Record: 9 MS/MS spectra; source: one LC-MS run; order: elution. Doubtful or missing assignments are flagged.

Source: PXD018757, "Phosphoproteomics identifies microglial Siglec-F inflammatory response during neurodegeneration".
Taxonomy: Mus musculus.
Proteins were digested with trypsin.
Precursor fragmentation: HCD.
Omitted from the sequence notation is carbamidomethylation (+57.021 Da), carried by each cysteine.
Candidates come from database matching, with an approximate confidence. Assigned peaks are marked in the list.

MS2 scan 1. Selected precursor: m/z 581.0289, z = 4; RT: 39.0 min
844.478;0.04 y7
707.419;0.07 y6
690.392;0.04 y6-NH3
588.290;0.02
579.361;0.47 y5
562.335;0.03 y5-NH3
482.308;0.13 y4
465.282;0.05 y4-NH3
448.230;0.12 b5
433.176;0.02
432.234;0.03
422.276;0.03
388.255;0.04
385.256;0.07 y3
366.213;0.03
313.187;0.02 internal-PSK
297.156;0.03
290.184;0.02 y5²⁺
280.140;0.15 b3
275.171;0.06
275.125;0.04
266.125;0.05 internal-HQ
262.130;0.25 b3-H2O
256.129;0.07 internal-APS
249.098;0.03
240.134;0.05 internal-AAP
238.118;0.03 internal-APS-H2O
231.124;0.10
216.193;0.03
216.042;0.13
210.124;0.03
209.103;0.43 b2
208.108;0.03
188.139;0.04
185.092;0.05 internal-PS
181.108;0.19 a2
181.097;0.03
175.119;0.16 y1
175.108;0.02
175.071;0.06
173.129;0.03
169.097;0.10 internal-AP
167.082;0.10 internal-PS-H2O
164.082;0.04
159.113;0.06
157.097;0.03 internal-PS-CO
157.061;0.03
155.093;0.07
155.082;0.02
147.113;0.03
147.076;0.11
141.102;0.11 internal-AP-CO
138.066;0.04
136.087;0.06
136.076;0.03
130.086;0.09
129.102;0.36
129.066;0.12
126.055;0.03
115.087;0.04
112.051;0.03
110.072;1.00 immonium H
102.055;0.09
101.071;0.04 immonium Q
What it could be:
* HAAPAPSAKS[Phospho]S[Phospho]PSKHQPPPIR: 20%
* HAAPAPS[Phospho]AKSS[Phospho]PSKHQPPPIR: 20%
* HAAPAPSAKSS[Phospho]PS[Phospho]KHQPPPIR: 20%
* HAAPAPS[Phospho]AKSSPS[Phospho]KHQPPPIR: 10%
* another sequence or form: 30%

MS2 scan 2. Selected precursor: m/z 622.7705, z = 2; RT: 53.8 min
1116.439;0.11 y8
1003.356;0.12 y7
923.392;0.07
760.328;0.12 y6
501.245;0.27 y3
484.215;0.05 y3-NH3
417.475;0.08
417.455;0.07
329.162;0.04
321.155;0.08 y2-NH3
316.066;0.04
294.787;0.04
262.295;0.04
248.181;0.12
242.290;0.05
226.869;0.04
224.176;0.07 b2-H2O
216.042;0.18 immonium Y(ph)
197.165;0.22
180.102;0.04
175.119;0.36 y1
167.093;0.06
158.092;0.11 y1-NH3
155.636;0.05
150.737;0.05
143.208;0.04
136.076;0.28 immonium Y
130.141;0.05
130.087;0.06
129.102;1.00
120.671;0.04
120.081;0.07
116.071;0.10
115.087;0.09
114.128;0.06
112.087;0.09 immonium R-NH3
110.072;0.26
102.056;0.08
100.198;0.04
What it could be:
* KIY[Phospho]SGDYYR: 99%
Formula: C54H78N13O19P

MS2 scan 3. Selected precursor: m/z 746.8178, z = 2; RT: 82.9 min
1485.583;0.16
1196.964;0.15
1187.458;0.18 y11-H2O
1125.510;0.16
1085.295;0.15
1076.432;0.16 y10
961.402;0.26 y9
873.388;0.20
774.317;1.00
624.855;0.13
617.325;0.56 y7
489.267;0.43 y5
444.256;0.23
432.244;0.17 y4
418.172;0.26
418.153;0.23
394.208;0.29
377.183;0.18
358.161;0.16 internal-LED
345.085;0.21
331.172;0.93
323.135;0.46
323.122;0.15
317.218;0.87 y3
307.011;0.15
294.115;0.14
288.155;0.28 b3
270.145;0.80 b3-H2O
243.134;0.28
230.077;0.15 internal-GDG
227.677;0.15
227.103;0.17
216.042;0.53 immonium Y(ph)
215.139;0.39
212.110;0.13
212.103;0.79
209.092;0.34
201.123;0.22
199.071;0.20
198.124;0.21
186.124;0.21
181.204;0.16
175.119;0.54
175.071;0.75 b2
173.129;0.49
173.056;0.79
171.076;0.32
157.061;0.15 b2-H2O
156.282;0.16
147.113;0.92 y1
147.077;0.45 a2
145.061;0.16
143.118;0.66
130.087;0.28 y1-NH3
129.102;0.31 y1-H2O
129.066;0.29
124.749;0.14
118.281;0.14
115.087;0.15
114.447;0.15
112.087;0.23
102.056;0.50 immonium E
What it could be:
* SSLEDTY[Phospho]GAGDGLK: 85%
* another sequence or form: 15%
Formula: C59H94N15O28P | Protein match: IQ motif and SEC7 domain-containing protein 2 (Iqsec2, Q5DU25) | Residues: 1113-1126

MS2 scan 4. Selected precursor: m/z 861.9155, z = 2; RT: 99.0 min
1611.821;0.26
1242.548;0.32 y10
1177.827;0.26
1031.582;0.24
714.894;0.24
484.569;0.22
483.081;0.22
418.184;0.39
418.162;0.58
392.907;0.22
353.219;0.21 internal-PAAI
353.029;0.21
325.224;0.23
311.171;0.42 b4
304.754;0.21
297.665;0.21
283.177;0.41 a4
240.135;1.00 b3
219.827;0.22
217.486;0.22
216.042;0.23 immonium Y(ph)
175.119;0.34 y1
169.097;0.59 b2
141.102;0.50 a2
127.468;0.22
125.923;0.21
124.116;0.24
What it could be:
* APAAIGPY[Phospho]SQAVQVDR: 85%
* APAAIGPYS[Phospho]QAVQVDR: 5%
Formula: C72H116N21O26P | Protein match: 2-iminobutanoate/2-iminopropanoate deaminase (Rida, P52760) | Residues: 14-29

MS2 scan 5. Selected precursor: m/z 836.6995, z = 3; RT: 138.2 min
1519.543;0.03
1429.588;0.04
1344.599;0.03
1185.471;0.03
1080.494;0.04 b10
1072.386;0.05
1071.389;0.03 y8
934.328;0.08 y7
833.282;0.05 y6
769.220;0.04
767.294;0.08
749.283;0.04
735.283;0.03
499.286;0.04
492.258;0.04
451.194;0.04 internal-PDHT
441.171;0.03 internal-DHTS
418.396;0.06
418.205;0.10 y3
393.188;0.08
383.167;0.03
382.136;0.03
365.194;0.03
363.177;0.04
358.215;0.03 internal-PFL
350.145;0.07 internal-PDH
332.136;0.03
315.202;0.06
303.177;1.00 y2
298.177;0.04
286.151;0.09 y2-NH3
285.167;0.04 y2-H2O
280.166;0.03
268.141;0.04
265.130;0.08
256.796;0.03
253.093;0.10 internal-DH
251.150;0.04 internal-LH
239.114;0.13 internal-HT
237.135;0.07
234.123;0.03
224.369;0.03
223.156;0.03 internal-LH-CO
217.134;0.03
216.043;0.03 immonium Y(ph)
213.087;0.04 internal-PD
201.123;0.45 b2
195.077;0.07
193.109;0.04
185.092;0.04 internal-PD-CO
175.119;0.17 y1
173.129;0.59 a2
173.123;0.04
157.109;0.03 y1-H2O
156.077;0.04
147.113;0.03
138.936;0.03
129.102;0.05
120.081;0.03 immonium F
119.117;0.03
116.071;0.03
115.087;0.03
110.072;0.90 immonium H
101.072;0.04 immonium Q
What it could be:
* SLLPDHTSDNPFLHTY[Phospho]GDDQR: 85%
* another sequence or form: 15%
Formula: C105H155N30O40P | Protein match: Glutamate receptor ionotropic, NMDA 2A (Grin2a, P35436) | Residues: 1356-1376

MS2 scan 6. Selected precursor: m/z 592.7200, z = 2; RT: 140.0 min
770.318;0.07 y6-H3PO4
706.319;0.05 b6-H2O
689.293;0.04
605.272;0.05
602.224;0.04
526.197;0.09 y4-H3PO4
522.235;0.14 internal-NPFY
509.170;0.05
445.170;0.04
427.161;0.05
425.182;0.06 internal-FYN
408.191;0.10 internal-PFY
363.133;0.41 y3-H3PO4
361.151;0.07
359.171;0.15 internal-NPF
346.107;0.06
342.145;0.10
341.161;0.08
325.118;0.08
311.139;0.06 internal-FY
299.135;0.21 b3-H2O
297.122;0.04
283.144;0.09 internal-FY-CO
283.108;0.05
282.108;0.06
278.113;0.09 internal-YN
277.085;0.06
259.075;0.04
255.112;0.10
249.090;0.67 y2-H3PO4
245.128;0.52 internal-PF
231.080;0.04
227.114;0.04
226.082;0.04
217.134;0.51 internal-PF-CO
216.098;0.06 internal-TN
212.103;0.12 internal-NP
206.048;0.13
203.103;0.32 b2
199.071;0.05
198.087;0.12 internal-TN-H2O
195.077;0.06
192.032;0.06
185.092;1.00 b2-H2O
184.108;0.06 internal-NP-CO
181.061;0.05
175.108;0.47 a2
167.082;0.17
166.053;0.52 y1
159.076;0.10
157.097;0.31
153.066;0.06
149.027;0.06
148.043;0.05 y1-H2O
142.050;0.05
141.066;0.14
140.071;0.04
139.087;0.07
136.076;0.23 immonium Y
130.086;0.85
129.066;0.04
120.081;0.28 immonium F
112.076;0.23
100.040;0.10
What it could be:
* TTNPFYNT[Phospho]M[Oxidation]: 90%
Formula: C48H70N11O20PS | Protein match: Protein phosphatase Slingshot homolog 2 (Ssh2, Q5SW75) | Residues: 1415-1423

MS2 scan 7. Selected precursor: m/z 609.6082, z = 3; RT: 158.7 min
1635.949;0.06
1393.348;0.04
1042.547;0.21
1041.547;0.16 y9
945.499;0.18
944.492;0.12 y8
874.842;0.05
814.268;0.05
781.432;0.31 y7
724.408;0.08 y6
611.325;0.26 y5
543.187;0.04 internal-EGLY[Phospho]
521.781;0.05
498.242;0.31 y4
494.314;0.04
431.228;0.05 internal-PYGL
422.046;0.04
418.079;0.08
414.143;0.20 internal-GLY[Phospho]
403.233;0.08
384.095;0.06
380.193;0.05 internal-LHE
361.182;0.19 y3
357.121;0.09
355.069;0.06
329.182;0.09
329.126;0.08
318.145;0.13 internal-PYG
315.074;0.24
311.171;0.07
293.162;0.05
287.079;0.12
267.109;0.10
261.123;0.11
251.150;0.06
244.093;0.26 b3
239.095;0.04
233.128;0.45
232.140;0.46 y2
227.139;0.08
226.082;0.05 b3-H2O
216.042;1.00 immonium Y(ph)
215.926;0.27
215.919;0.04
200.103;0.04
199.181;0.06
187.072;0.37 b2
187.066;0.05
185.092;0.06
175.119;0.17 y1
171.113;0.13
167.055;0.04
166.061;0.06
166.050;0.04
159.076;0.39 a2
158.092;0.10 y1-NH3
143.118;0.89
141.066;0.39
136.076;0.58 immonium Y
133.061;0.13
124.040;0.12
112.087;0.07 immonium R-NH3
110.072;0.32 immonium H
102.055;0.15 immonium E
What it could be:
* GEGLY[Phospho]ADPYGLLHEGR: 99%
Formula: C78H116N21O28P | Protein match: SRC kinase signaling inhibitor 1 (Srcin1, Q9QWI6) | Residues: 460-475

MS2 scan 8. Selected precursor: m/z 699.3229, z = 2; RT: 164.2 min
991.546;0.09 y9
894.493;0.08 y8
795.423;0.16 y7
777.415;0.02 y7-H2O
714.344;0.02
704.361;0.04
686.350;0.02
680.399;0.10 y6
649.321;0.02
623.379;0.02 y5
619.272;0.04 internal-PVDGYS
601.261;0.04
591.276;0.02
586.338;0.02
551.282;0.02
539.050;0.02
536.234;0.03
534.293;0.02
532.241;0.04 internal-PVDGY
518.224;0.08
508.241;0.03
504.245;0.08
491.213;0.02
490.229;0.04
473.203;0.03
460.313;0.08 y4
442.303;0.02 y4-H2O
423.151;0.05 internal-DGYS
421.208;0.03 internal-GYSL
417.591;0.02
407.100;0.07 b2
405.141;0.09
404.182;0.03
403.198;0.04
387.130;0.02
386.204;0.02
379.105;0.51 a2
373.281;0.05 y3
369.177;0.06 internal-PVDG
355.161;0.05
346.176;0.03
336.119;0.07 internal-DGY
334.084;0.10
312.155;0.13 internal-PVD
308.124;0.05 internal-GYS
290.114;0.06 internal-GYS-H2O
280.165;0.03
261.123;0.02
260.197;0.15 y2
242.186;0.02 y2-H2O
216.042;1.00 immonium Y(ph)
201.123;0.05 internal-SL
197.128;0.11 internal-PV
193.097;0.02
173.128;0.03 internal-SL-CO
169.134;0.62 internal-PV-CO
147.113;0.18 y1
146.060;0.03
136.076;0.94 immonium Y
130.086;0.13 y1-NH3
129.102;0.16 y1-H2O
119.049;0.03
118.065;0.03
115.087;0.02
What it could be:
* YY[Phospho]PVDGYSLLK: 80%
* Y[Phospho]YPVDGYSLLK: 20%

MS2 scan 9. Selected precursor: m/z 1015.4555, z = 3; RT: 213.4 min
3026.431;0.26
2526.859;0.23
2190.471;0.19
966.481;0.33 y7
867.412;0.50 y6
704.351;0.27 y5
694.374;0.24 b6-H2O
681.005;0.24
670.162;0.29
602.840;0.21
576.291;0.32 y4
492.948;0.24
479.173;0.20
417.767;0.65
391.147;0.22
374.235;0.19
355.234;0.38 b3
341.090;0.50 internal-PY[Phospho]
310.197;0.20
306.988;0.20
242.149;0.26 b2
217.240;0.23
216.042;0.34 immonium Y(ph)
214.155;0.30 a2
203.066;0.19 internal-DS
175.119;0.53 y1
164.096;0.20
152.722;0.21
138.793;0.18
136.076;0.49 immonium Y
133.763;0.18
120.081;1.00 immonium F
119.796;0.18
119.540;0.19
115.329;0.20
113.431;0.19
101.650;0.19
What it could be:
* QLIIEDPY[Phospho]YGNDSDFEVVYQQCLR: 40%
* QLIIEDPYY[Phospho]GNDSDFEVVYQQCLR: 40%
* QLIIEDPYYGNDS[Phospho]DFEVVYQQCLR: 5%
Protein match: Low molecular weight phosphotyrosine protein phosphatase (Acp1, Q9D358) | Residues: 125-148